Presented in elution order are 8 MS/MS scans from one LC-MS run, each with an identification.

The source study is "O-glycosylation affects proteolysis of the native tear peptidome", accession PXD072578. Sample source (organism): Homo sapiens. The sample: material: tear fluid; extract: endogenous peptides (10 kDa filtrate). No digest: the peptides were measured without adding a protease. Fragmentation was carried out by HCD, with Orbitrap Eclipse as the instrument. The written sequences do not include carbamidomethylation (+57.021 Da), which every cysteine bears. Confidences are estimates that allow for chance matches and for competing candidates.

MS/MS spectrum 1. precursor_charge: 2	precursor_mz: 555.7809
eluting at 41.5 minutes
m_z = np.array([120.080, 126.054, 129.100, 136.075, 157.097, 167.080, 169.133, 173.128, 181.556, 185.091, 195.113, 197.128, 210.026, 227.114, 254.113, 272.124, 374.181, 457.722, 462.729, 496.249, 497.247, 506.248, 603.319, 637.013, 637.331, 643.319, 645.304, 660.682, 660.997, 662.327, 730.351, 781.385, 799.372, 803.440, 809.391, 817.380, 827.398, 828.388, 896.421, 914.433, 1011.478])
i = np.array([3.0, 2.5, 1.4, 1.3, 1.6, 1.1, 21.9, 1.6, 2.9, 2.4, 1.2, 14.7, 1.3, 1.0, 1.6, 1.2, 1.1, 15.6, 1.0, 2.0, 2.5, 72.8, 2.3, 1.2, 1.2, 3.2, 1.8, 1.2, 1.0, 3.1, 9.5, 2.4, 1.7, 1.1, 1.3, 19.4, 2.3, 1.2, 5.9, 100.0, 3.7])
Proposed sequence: VPPSSFSRFS
P(correct): 99%
Also possible: -
Share of listed intensity explained: 90%
Explained peaks: y8 at 914.43 | y9^2 at 506.25 | a2 at 169.13 | y7 at 817.38 | y8^2 at 457.72 | b2 at 197.13 | y6 at 730.35 | y8-18 at 896.42 | y9 at 1011.48 | y5 at 643.32 | PSSFSR internal at 662.33 | F immonium at 120.08 | y9-18^2 at 497.25 | PS internal at 185.09 | y4 at 496.25 | y7-18 at 799.37 | PSS-18 internal at 254.11 | PS-28 internal at 157.10 | PP internal at 195.11 | PSS internal at 272.12 | PS-18 internal at 167.08

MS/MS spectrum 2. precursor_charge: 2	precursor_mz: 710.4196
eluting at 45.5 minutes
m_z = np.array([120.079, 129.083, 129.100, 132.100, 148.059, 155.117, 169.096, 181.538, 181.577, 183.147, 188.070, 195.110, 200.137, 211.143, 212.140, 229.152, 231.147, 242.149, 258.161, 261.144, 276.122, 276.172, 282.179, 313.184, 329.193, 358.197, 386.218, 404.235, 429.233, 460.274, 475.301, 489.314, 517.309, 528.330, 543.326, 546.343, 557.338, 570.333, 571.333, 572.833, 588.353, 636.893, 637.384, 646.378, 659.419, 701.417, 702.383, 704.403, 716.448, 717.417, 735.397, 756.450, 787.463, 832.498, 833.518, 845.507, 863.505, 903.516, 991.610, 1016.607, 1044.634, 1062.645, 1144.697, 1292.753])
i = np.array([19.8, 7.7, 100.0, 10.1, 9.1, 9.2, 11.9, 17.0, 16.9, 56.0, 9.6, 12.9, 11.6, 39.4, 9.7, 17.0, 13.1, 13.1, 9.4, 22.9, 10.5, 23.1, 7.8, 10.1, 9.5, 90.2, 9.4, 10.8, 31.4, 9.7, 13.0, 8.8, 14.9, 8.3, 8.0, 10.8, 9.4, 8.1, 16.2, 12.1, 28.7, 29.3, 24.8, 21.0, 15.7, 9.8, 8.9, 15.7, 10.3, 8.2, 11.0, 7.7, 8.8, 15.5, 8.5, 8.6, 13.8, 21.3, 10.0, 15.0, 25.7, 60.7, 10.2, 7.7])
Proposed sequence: KFQLAKFKAPLE
P(correct): 99%
Also possible: -
Share of listed intensity explained: 65%
Explained peaks: y3 at 358.20 | b9 at 1062.65 | PL-28 internal at 183.15 | PL internal at 211.14 | y4 at 429.23 | b11^2 at 636.89 | b5 at 588.35 | b9-18 at 1044.63 | b2 at 276.17 | y2 at 261.14 | y8 at 903.52 | y11^2 at 646.38 | F immonium at 120.08 | b5-17 at 571.33 | y6 at 704.40 | y7 at 832.50 | y9 at 1016.61 | b4 at 517.31 | b7 at 863.51 | QL internal at 242.15 | AKFK internal at 475.30 | y10^2 at 572.83 | AP internal at 169.10 | AK internal at 200.14 | b3 at 404.24 | b6 at 716.45 | b8 at 991.61 | precursor-18^2 at 701.42 | b2-18 at 258.16 | b3-18 at 386.22 | y5 at 557.34 | y1 at 148.06 | a4 at 489.31 | b7-18 at 845.51 | b5-18 at 570.33 | APL internal at 282.18

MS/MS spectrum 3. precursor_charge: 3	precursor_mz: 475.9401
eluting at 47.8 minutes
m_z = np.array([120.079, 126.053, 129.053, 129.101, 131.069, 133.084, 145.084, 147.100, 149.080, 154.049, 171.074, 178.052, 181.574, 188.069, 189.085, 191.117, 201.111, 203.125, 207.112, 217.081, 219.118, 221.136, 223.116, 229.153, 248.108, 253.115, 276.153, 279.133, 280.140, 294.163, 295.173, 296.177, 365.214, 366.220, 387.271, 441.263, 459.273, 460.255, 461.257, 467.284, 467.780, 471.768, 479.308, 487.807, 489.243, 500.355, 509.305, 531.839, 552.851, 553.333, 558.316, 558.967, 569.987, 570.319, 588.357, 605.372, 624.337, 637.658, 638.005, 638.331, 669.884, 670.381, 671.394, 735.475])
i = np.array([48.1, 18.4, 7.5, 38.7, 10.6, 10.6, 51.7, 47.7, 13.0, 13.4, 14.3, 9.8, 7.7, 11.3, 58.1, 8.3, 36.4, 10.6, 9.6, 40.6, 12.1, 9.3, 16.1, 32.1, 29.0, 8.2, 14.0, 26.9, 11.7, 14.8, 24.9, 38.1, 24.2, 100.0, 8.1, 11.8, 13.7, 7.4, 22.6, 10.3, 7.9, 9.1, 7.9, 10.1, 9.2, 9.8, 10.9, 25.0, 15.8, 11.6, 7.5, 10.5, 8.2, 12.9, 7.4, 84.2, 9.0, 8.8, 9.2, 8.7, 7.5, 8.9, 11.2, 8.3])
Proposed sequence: SEFAQKLLKKFS
P(correct): 99%
Also possible: -
Share of listed intensity explained: 25%
Explained peaks: y10^2 at 605.37 | a2 at 189.09 | F immonium at 120.08 | b2 at 217.08 | y9^2 at 531.84 | y4 at 509.31 | y8-17^2 at 487.81 | y11^2+i at 670.38 | y6 at 735.48 | y2 at 253.12 | y11^2 at 669.88

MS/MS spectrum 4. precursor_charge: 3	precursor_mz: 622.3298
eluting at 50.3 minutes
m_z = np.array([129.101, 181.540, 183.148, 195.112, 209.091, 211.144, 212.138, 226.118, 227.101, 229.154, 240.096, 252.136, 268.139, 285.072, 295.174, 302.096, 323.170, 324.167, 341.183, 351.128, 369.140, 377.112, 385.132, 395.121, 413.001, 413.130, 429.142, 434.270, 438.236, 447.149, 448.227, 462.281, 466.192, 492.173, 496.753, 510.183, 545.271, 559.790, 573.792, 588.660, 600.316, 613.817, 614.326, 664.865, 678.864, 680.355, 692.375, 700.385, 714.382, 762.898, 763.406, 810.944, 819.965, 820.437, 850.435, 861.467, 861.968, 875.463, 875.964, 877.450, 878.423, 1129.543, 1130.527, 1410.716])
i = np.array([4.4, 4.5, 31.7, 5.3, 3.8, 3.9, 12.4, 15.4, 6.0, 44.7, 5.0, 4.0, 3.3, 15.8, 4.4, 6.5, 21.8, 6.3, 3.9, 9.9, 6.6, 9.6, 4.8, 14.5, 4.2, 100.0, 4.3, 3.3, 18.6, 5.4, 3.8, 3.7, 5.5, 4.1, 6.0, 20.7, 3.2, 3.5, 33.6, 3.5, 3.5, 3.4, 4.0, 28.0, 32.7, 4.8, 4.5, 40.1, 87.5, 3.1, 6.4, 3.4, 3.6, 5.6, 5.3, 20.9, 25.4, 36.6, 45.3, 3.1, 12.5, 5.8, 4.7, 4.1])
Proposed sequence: (-17.03)-QRGPRGPYPPGPLAPPQP
P(correct): 90%
Also possible: -
Share of listed intensity explained: 40%
Explained peaks: b14^2 at 714.38 | b17^2+i at 875.96 | b17^2 at 875.46 | b11^2 at 573.79 | b13^2 at 678.86 | y3-18 at 323.17 | y4 at 438.24 | y2-18 at 226.12 | b8-17 at 878.42 | b9^2 at 496.75 | y2-17 at 227.10 | b11-17 at 1129.54 | b14-17 at 1410.72 | PPG internal at 252.14 | y3 at 341.18 | b8^2 at 448.23 | b12-17^2 at 613.82 | b2 at 268.14 | b15^2 at 762.90 | b8-18 at 877.45

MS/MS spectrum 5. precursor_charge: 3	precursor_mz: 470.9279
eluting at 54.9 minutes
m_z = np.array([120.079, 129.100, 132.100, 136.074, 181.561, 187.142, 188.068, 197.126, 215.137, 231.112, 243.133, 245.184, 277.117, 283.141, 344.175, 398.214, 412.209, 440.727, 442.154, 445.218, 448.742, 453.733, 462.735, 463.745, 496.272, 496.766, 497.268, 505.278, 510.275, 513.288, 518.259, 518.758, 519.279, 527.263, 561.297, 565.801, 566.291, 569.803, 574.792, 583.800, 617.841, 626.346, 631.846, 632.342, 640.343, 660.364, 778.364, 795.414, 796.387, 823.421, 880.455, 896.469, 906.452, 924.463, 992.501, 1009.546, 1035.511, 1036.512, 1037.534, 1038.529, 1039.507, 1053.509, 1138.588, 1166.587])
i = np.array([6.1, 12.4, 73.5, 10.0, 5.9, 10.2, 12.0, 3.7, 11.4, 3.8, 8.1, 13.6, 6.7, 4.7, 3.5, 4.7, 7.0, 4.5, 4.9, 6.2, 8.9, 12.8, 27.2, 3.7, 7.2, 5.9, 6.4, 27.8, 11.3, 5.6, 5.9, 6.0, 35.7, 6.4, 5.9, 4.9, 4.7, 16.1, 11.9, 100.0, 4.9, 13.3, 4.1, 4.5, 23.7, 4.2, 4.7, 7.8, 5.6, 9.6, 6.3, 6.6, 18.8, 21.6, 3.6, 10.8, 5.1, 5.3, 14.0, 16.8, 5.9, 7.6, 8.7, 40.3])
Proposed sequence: KNNRFYTIEIL
P(correct): 99%
Also possible: -
Share of listed intensity explained: 68%
Explained peaks: b9^2 at 583.80 | y1 at 132.10 | b9 at 1166.59 | b8^2 at 519.28 | b7^2 at 462.74 | b10^2 at 640.34 | b7 at 924.46 | b7-18 at 906.45 | b8+i at 1038.53 | b8 at 1037.53 | y2 at 245.18 | b7-18^2 at 453.73 | b9-18^2 at 574.79 | TI internal at 215.14 | b8-18^2 at 510.28 | a8 at 1009.55 | TI-28 internal at 187.14 | Y immonium at 136.07 | b6 at 823.42 | a9 at 1138.59 | IE internal at 243.13 | b4-17 at 496.27 | b6^2 at 412.21 | a7 at 896.47 | F immonium at 120.08 | b4 at 513.29 | b5 at 660.36 | TI-18 internal at 197.13

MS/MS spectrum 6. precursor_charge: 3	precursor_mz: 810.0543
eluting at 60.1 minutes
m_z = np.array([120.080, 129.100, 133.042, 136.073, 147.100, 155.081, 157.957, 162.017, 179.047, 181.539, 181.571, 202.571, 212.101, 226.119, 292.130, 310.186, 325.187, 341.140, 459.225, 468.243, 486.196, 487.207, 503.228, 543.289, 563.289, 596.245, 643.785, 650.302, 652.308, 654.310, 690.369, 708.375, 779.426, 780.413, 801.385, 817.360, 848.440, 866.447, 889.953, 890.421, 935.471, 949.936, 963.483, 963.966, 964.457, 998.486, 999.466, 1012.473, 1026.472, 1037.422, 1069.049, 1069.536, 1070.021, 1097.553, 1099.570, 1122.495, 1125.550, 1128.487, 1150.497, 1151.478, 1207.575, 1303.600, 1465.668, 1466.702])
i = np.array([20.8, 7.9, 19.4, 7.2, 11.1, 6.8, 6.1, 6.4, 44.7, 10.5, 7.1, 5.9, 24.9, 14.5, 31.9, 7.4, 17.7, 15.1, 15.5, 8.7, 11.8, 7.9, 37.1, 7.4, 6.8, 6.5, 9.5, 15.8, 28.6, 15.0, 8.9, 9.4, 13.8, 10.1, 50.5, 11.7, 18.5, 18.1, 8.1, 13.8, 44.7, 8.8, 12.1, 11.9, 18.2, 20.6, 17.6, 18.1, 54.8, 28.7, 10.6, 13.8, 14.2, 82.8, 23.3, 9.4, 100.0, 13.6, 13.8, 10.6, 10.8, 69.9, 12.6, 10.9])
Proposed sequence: VARFFSASCVPGADKGQFPNLC
P(correct): 90%
Also possible: -
Share of listed intensity explained: 59%
Explained peaks: b10 at 1125.55 | a10 at 1097.55 | y12 at 1303.60 | b9 at 1026.47 | y1 at 179.05 | y4 at 503.23 | y2 at 292.13 | y12^2 at 652.31 | PN internal at 212.10 | F immonium at 120.08 | a9 at 998.49 | C(cam) immonium at 133.04 | b8-18 at 848.44 | b8 at 866.45 | PNL internal at 325.19 | y5 at 650.30 | PGA internal at 226.12 | b7 at 779.43 | b14 at 1465.67 | y8 at 963.48 | y4-17 at 486.20 | y12-17^2 at 643.79 | b6 at 708.38 | b6-18 at 690.37 | b17^2 at 889.95 | b3-17 at 310.19 | PG internal at 155.08 | b10^2 at 563.29

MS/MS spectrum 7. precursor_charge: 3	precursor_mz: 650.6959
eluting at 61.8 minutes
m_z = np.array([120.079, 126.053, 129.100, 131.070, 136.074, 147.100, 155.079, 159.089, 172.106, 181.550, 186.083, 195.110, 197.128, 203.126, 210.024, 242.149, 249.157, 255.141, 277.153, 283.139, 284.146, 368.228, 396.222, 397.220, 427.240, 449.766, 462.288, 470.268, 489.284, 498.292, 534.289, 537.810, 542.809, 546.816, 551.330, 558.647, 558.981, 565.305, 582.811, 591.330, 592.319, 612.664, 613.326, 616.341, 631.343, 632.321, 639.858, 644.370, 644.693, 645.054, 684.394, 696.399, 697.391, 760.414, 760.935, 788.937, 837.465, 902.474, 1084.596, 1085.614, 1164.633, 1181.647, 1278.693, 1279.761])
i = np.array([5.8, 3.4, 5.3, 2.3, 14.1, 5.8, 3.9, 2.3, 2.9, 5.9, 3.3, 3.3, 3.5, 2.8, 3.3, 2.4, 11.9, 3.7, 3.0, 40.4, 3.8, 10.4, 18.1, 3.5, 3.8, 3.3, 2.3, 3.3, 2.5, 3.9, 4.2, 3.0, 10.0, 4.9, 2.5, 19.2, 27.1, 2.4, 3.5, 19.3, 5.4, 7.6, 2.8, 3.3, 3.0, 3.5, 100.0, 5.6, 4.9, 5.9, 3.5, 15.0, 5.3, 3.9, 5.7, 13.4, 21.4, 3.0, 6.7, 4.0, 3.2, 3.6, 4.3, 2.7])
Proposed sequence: YLPGQLPPPPLYRPRW
P(correct): 90%
Also possible: -
Share of listed intensity explained: 68%
Explained peaks: y10^2 at 639.86 | PGQ internal at 283.14 | y14^3+i at 558.98 | y14^2 at 837.47 | y9^2 at 591.33 | y14^3 at 558.65 | LPGQ internal at 396.22 | y11^2 at 696.40 | Y immonium at 136.07 | y13^2 at 788.94 | a2 at 249.16 | y8^2 at 542.81 | y8 at 1084.60 | precursor-18^3 at 644.69 | y10 at 1278.69 | y8-17^2 at 534.29 | y9 at 1181.65 | y9-17^2 at 582.81 | PP internal at 195.11 | y9-17 at 1164.63 | y10-17^2 at 631.34 | b2 at 277.15 | QL internal at 242.15 | W immonium at 159.09

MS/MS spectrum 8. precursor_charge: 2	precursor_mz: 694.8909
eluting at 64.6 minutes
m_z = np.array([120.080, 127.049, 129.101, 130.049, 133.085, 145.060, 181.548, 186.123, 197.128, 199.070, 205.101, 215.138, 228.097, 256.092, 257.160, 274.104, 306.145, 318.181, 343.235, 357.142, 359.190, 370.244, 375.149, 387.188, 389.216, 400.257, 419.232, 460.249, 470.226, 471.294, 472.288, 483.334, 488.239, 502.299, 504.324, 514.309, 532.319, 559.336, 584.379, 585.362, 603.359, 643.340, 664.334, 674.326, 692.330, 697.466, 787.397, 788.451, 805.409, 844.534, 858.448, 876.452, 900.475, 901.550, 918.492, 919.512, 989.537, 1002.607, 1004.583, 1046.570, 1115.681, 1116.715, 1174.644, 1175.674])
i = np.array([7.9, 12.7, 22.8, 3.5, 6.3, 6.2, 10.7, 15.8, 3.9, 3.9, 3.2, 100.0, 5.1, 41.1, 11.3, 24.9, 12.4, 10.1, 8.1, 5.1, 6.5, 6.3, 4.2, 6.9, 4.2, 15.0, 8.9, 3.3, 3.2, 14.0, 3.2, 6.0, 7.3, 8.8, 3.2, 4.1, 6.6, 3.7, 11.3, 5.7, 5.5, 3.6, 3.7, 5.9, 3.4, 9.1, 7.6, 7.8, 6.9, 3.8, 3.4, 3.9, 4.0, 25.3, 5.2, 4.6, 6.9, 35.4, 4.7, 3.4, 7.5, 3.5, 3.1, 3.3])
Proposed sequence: GSEITGFLLAGKPV
P(correct): 99%
Also possible: -
Share of listed intensity explained: 74%
Explained peaks: y2 at 215.14 | b3-18 at 256.09 | y10 at 1002.61 | y9 at 901.55 | b3 at 274.10 | GK internal at 186.12 | y4 at 400.26 | y5 at 471.29 | b2-18 at 127.05 | TGF internal at 306.15 | AGK internal at 257.16 | y6 at 584.38 | GFL internal at 318.18 | y7 at 697.47 | ITGF internal at 419.23 | y3 at 343.24 | F immonium at 120.08 | b8-18 at 787.40 | y11 at 1115.68 | b5 at 488.24 | b10 at 989.54 | b8 at 805.41 | b4 at 387.19 | LAGK internal at 370.24 | b2 at 145.06 | b7-18 at 674.33 | b9 at 918.49 | b9-18 at 900.48 | y2-18 at 197.13 | y8 at 844.53 | a7 at 664.33 | b7 at 692.33 | b11 at 1046.57 | b5-18 at 470.23 | b12 at 1174.64